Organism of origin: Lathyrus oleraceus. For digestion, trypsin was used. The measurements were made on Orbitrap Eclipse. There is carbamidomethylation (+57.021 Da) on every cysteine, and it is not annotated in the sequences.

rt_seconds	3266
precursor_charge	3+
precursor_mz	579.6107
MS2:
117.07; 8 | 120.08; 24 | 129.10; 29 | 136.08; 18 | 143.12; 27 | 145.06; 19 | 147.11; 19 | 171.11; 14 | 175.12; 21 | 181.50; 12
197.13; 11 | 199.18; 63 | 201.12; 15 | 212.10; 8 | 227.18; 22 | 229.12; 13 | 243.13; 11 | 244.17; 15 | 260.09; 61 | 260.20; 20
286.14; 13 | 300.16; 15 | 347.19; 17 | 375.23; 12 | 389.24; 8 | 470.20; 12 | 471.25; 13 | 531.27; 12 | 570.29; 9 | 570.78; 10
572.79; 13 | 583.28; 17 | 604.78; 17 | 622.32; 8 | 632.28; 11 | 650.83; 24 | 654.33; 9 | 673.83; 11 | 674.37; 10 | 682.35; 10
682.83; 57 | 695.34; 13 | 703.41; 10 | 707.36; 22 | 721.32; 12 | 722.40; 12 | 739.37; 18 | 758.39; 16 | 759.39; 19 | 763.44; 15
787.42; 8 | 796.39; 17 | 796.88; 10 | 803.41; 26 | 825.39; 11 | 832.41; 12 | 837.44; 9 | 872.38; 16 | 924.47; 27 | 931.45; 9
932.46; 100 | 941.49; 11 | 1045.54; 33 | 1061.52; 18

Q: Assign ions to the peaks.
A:
y1	147.11
y2	260.20
y3	389.24
y6	722.40
y7	837.44
y8	924.47
y9	1061.52
y9^2+	531.27
y10^2+	604.78
y11^2+	654.33
y12^2+	682.83
y13^2+	739.37
y14^2+	796.88
y15^2+	825.39
b2	145.06
b3	260.09
y1-H2O	129.10
y10-CH4SO^2+	572.79
y11-CH4SO^2+	622.32
y12-CH4SO^2+	650.83
y12-H2O^2+	673.83
a2	117.07
internal-GDL	286.14
imm(Y)	136.08

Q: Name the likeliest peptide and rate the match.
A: SGDLGVM(ox)HSDGYIELK, probability 0.99

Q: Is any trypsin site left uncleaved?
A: Zero missed sites.

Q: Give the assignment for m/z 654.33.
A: m/z 654.33 is due to y11^2+, that is, the last 11 residues (VMHSDGYIELK), charge 2+.

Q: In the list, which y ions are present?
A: y1, y2, y3, y6, y7, y8, y9, y10, y11, y12, y13, y14 and y15.